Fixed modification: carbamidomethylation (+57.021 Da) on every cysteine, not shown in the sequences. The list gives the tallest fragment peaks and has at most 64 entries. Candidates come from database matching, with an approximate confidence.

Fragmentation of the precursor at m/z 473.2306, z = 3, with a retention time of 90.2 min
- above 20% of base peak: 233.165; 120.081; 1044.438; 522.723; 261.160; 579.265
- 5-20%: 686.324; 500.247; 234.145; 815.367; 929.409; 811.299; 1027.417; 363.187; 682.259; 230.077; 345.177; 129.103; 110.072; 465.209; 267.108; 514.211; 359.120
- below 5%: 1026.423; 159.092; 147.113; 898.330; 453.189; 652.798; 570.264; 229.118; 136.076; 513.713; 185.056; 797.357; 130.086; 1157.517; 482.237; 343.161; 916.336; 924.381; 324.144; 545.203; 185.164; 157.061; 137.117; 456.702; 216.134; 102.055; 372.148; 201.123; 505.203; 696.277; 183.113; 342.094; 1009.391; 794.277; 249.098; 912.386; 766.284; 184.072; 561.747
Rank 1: IFIN[Deamidated]NEWHESK
Match probability: 99%
Modified residues: deamidation on N4 | Molecular formula: C65H92N16O20 | Precursor error: +1.8 ppm | Bonds covered: 10 of 10 | Organism: Homo sapiens
Fragment matches:
m/z 233.165: a2
m/z 120.081: Imm-F
m/z 1044.438: y8
m/z 522.723: y8^2
m/z 261.160: b2
m/z 579.265: y9^2
m/z 686.324: y5
m/z 500.247: y4
m/z 234.145: y2
m/z 815.367: y6
m/z 929.409: y7
m/z 1027.417: y8-NH3
m/z 363.187: y3
m/z 230.077: int. N[Deamidated]N
m/z 345.177: y3-H2O
m/z 129.103: y1-H2O
m/z 110.072: Imm-H
m/z 465.209: y7^2
m/z 267.108: int. HE
m/z 514.211: y8-NH3^2
m/z 359.120: int. N[Deamidated]NE
m/z 1026.423: y8-H2O
m/z 159.092: Imm-W
m/z 147.113: y1
m/z 453.189: int. EWH
m/z 652.798: y10^2
m/z 570.264: y9-H2O^2
m/z 229.118: int. IN[Deamidated]
m/z 513.713: y8-H2O^2
m/z 797.357: y6-H2O
m/z 130.086: y1-NH3
m/z 1157.517: y9
m/z 482.237: y4-H2O
m/z 343.161: int. IN[Deamidated]N
m/z 324.144: int. WH
m/z 545.203: int. N[Deamidated]NEW
m/z 216.134: y2-H2O
m/z 102.055: Imm-E
m/z 201.123: int. IN[Deamidated]-CO
m/z 249.098: int. HE-H2O
m/z 912.386: y7-NH3

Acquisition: Organism: Homo sapiens. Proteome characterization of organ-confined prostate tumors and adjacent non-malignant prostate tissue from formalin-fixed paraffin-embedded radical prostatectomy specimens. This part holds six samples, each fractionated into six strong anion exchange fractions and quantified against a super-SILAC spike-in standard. Experimental condition: material: prostate tissue, FFPE radical prostatectomy; extract: whole cell protein extract, FASP digest; method: super-SILAC spike-in, SAX fractionation, Q Exactive. Proteolysis was carried out with trypsin. Fragmentation method: HCD.